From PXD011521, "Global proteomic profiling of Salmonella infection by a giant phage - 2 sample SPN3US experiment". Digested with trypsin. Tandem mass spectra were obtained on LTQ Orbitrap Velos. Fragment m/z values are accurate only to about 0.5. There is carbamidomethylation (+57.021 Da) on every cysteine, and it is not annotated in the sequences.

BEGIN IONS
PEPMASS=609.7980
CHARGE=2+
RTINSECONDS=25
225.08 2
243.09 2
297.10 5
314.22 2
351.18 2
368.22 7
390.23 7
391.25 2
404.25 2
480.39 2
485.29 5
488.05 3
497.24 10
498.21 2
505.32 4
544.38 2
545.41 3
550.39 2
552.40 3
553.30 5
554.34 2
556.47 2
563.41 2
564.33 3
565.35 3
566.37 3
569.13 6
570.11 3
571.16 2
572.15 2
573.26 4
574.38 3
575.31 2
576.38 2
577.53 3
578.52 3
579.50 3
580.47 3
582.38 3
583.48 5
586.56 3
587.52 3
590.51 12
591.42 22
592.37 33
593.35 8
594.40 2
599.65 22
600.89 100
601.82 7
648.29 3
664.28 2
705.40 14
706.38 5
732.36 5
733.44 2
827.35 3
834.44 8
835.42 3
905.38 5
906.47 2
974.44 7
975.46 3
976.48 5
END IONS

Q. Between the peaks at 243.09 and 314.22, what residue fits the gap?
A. Spacing 71.13 -> alanine (A), residue mass 71.04.

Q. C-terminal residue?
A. K = lysine.

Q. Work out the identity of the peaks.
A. 600.89 [prec-H2O^2+]; 592.37 [y6]; 705.40 [y7]; 497.24 [b5-NH3]; 834.44 [y8]; 593.35 [y6 isotope]; 368.22 [b4-NH3]; 905.38 [y9]; 706.38 [y7 isotope]; 976.48 [y10]; 297.10 [b3-NH3]; 505.32 [y5]; 835.42 [y8 isotope]; 498.21 [b5-NH3 isotope]; 243.09 [b2]; 906.47 [y9 isotope]; 314.22 [b3]; 225.08 [b2-H2O]; 404.25 [y4]

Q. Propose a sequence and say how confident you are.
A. {"QNAAELSTEAGK": "almost certain, 99%"}